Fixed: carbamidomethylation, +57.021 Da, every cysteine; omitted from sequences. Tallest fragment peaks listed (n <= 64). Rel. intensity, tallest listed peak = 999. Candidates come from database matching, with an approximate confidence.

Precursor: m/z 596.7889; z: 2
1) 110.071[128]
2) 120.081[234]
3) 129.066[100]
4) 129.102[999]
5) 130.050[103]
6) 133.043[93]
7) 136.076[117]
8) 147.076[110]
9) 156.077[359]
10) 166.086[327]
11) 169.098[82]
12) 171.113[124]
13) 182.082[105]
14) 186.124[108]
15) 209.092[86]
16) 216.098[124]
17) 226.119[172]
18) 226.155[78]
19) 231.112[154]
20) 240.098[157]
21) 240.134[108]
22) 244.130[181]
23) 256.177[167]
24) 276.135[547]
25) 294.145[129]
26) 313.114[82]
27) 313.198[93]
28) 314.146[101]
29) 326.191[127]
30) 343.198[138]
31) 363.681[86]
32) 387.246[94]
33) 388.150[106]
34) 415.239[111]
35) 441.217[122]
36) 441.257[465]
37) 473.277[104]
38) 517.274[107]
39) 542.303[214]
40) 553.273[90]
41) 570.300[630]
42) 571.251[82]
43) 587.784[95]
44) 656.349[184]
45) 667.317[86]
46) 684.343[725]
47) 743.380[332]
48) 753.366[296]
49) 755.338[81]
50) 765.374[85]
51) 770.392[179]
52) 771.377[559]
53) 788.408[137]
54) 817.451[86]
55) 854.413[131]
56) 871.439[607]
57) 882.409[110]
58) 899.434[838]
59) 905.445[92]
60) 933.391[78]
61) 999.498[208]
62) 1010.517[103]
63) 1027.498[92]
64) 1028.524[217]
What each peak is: 166.09 [y1], 294.15 [y2], 256.18 [b2], 313.20 [b3], 441.26 [b4], 570.30 [b5], 684.34 [b6], 771.38 [b7], 899.43 [b8], 1027.50 [b9], 276.14 [y2-H2O], 553.27 [b5-NH3], 667.32 [b6-NH3], 753.37 [b7-H2O], 882.41 [b8-NH3], 441.22 [b8-H2O(2+)], 542.30 [a5], 656.35 [a6], 743.38 [a7], 871.44 [a8], 999.50 [a9], 587.78 [precursor-H2O(2+)], 120.08 [imm(F)]
Peptide call: RVGQENSQQF
Match confidence: 0.99
Modifications: none
Elemental formula: C49H77N17O18
Theoretical neutral mass: 1191.5632 Da
Intensity explained: 55%
Cleavages seen: 8 of 9
Protein match: Nuclear pore protein (npp-13, Q9BKT9)
Residues: 29-38
Protein's organism: Caenorhabditis elegans

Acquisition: Sample: Caenorhabditis elegans. The sample: strain: syp-4::ha(ie29); gfp::cosa-1(meIs8); genotype: HA-tagged SYP-4, GFP-tagged COSA-1; material: meiotic nuclei from germline; time: young adult (48 hours after L1); medium: peptone-enriched nematode growth medium with E. coli OP50; treatment: bait: anti-HA antibody (SYP-4::HA); extract: anti-HA immunoprecipitation, in-gel digestion. The proteins were cleaved with chymotrypsin.